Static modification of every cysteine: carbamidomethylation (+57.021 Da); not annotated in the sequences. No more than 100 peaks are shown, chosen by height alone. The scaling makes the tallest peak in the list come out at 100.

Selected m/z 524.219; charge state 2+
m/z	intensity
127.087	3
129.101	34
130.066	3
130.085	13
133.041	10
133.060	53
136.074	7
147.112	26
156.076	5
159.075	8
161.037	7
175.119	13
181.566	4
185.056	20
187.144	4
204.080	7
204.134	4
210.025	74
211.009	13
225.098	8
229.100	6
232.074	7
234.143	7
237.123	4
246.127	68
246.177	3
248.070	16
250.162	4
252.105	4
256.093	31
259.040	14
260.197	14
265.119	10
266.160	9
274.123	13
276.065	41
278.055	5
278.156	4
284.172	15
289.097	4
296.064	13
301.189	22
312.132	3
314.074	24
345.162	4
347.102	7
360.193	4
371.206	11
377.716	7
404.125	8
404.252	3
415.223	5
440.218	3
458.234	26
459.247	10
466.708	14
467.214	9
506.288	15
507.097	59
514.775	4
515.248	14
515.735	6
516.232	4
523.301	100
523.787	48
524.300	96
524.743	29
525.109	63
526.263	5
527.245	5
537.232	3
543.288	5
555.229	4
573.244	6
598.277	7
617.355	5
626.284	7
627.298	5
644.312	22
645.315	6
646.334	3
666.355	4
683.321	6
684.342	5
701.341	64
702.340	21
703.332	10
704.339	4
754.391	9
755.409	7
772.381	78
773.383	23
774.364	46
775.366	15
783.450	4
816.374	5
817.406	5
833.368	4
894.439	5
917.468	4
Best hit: DCAGWSSHK (prob. 0.99)
Mods: only the fixed ones
Formula: C43H62N14O15S
Theoretical neutral mass: 1046.4240 Da
Matched intensity: 29%
Bond coverage: 8 of 8
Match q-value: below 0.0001
From protein: Syntenin-2 (SDCBP2, Q9H190)
Location: 159-167
Taxon: Homo sapiens
Measured neutral mass: 1046.423 Da
Order not shown by the fragments: none
Peak assignments: 129.101 [y1-H2O+]; 130.085 [y1-NH3+]; 133.041 [immonium C(cam)]; 147.112 [y1+]; 248.070 [a2+]; 266.160 [y2-H2O+]; 276.065 [b2+]; 284.172 [y2+]; 289.097 [int. CAG]; 312.132 [int. SSH]; 347.102 [b3+]; 371.206 [y3+]; 404.125 [b4+]; 440.218 [y4-H2O+]; 458.234 [y4+]; 466.708 [y8++]; 467.214 [y8++ isotope]; 627.298 [y5-NH3+]; 644.312 [y5+]; 645.315 [y5+ isotope]; 683.321 [y6-H2O+]; 701.341 [y6+]; 702.340 [y6+ isotope]; 772.381 [y7+]; 773.383 [y7+ isotope]

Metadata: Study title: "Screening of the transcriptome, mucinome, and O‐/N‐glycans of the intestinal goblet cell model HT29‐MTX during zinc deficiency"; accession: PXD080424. The sample comes from Homo sapiens. The proteins had been digested by trypsin. The spectra come from Orbitrap Eclipse, and fragmentation was by HCD.